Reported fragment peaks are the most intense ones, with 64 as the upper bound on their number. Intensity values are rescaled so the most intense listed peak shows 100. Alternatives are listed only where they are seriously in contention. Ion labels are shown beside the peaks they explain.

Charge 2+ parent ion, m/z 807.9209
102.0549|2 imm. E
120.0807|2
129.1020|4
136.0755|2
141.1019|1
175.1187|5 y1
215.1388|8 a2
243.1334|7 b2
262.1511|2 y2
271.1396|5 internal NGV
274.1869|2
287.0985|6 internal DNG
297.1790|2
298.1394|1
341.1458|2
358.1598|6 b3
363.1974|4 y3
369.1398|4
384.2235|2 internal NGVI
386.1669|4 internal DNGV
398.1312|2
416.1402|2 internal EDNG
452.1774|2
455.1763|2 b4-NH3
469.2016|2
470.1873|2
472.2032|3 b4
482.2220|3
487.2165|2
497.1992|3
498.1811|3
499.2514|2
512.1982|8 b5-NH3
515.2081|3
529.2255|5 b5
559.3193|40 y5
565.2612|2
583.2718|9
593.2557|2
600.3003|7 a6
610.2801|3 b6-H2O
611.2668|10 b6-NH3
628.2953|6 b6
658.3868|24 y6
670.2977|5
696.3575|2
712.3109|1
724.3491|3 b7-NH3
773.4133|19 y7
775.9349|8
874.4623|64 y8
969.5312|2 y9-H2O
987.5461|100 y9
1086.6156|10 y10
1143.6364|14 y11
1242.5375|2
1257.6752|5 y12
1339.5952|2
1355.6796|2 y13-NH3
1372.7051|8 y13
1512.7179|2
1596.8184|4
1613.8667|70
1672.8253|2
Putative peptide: LEDNGVITDVPVTSR
Match confidence: confident
Modifications: none; Bonds covered: 12 of 14; Order not shown by the fragments: L1-E2, P11-V12

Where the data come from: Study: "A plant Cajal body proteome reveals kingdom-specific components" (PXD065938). The sample analysed here came from Nicotiana benthamiana. Conditions of this sample: material: leaf nuclear fractions and isolated Cajal bodies; extract: fluorescence-activated sorted nuclei and particles, crosslink reversed; method: label-free, Orbitrap Exploris 480, top20 HCD; pooled peak list. Enzyme used for proteolysis: trypsin. Where isotope peaks gave a fragment's charge, it was converted to its singly charged m/z.